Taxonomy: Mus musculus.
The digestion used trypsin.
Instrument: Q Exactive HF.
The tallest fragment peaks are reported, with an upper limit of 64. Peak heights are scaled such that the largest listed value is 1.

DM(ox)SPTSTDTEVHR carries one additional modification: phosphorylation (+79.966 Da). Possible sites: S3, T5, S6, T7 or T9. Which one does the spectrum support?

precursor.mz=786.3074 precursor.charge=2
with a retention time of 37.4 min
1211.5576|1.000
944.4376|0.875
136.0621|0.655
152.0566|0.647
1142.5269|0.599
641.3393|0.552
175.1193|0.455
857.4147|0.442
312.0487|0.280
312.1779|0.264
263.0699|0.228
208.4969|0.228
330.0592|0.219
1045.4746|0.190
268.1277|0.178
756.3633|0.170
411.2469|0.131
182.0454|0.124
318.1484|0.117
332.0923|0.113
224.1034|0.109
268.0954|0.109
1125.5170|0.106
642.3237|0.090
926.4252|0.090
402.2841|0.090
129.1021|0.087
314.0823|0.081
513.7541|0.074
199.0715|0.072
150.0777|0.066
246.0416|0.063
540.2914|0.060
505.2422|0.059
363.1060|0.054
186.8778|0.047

Judged by y9 at 1045.4746 and y10 at 1142.5269, the fit is to S3 and not to T5. S3, not S6, is consistent with y8 at 944.4376, y9 at 1045.4746 and y10 at 1142.5269. With the modification on S3 there is a fit to y7 at 857.4147, y8 at 944.4376 and y10 at 1142.5269; with it on T7 there is not. S3 is the modified position, so the peptide reads DM(ox)S(ph)PTSTDTEVHR.

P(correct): 99%
Assignments:
y11-H3PO4 1211.5576
y8 944.4376
y10 1142.5269
y5 641.3393
y1 175.1193
y7 857.4147
y2 312.1779
b2 263.0699
y9 1045.4746
y6 756.3633
y3 411.2469
b3-H3PO4 332.0923
y10-NH3 1125.5170
y8-H2O 926.4252
b2-CH4SO 199.0715
y4 540.2914